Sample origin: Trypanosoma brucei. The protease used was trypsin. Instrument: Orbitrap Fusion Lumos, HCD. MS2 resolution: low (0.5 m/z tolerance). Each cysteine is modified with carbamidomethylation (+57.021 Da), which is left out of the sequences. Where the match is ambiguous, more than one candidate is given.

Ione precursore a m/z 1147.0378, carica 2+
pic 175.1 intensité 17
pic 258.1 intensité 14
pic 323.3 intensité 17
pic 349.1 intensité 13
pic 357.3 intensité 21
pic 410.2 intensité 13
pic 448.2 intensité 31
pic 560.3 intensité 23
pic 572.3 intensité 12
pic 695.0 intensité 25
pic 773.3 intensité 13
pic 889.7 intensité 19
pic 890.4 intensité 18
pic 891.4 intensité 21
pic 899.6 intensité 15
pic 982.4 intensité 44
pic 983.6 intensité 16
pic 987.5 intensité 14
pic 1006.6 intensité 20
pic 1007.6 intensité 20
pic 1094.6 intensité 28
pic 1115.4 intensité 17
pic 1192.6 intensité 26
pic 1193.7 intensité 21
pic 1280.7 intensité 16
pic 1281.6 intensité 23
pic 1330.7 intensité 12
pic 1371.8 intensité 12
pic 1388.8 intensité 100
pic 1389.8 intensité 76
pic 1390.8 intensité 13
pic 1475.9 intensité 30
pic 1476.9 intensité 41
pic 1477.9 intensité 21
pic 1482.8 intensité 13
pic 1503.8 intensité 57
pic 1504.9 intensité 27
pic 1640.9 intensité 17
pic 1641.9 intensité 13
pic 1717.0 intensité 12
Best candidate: TSCVENVDPVGEDSLKDSSVR [90%]
PTMs: only the fixed ones | Theoretical neutral mass: 2292.0540 Da | Error: +3.1 ppm | Explained intensity: 50% | Cleavages seen: 8 of 20 | Precursor neutral mass: 2292.061 Da
Ion assignments: 1388.8 -> y13; 1389.8 -> y13 iso1; 1503.8 -> y14; 448.2 -> y4 or b4; 1504.9 -> y14 iso1; 1192.6 -> y11; 695.0 -> y13^2+; 560.3 -> b5-17; 1193.7 -> y11 iso1; 891.4 -> y8; 1006.6 -> y9; 175.1 -> y1; 349.1 -> b3; 773.3 -> b7-17; 1717.0 -> y16